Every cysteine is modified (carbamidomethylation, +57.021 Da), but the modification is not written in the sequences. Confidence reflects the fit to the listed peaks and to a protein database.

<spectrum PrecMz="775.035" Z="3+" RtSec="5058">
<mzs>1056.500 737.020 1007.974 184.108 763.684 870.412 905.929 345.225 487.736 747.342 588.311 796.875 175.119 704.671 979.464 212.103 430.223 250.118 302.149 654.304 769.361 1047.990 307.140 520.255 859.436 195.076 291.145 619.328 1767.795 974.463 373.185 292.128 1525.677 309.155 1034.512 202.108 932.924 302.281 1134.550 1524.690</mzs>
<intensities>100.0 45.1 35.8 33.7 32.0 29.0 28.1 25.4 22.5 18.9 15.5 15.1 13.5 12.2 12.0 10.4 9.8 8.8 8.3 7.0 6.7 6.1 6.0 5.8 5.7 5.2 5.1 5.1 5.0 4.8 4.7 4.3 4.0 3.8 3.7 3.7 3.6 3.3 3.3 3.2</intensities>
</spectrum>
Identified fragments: y1+ 175.119, y3+ 345.225, y6+ 588.311, y8+ 859.436, y8++ 430.223, y9+ 974.463, y9++ 487.736, y12++ 654.304, y13++ 747.342, y14++ 796.875, y15++ 870.412, y16++ 905.929, y17++ 979.464, y18++ 1007.974, y19++ 1056.500, y19+++ 704.671, y20+++ 737.020, b2+ 212.103, b3+ 309.155, y19-NH3++ 1047.990, b2-NH3+ 195.076, b3-H2O+ 291.145, b3-NH3+ 292.128, a2+ 184.108, precursor-NH3+++ 769.361, internal PGF 302.149, internal PGFA 373.185, internal PGFAF 520.255, internal PGFAFV 619.328
Putative IDs:
1. NPPGFAFVWFADDRDAGDAVR (prob. 0.99)
Modified residues: none
Molecular formula: C106H147N29O31
Theoretical neutral mass: 2322.0818 Da
Matched intensity: 87%
Bonds covered: 14 of 20
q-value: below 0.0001
Taxon: Ectocarpus siliculosus
Order taken from the database: F10-D12, R14-D15, A16-D18, A19-V20

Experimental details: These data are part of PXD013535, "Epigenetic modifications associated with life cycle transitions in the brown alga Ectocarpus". Derived from Ectocarpus siliculosus. Conditions of this sample: strain: Ec32; material: histones from isolated nuclei; extract: acid-extracted histones, SDS-PAGE gel band, protease digest. Protease: trypsin. Mass spectrometer Q Exactive HF-X, fragmentation HCD.